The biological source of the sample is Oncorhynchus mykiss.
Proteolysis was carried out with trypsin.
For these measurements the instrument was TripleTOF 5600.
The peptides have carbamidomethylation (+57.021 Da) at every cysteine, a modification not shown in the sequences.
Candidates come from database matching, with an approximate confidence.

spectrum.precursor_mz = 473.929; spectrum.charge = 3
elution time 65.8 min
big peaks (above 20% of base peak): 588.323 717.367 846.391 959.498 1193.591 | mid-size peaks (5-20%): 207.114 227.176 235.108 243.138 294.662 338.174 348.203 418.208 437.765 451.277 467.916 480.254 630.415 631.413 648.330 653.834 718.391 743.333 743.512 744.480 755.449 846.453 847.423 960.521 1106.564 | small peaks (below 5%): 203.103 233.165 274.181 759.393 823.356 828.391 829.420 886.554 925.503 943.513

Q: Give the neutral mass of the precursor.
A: Taking the proton mass 1.00728 off the m/z and then multiplying by 3 gives 1418.765 Da.

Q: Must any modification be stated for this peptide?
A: No modifications to list.

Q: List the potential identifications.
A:
1. ILSFLEEHLYR 99%

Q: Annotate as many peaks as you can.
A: 207.11 -> SF-CO internal, 227.18 -> b2, 235.11 -> SF internal, 294.66 -> y4++, 467.92 -> parent-H2O+++, 480.25 -> y7++, 588.32 -> y4, 653.83 -> y10++, 717.37 -> y5, 828.39 -> y6-H2O, 959.50 -> y7, 1106.56 -> y8, 1193.59 -> y9

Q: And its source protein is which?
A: Acyl-CoA thioesterase 19 (A0A8C7WBK5), residues 427 to 437; it is shared, with other genes numbering 2.

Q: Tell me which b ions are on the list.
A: b2.

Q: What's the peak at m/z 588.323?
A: The ion y4 accounts for m/z 588.323: the last 4 residues (HLYR), charge 1+.